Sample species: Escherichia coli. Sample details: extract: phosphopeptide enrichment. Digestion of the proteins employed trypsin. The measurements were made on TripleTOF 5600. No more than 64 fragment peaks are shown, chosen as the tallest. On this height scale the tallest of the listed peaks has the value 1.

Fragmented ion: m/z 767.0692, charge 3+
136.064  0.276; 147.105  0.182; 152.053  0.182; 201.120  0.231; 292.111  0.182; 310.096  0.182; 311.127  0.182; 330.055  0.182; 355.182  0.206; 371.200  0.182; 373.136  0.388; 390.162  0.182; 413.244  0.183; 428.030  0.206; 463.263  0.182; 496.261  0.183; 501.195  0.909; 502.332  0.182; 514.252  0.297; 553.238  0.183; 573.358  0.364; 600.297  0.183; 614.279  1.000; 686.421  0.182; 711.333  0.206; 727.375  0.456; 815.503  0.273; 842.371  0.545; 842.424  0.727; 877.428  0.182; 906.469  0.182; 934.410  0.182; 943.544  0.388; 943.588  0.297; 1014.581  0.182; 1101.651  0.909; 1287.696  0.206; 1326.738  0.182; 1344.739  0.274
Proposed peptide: (cam)-ADEQILDIGDASAQELAEILK [leaning]
Neutral mass: 2298.186 Da
Matched peaks: 373.14 [b3], 463.26 [y8-H2O 2+], 501.20 [b4], 502.33 [y4], 573.36 [y5], 614.28 [b5], 727.38 [b6], 815.50 [y7], 943.54 [y8], 1014.58 [y9], 1287.70 [y12]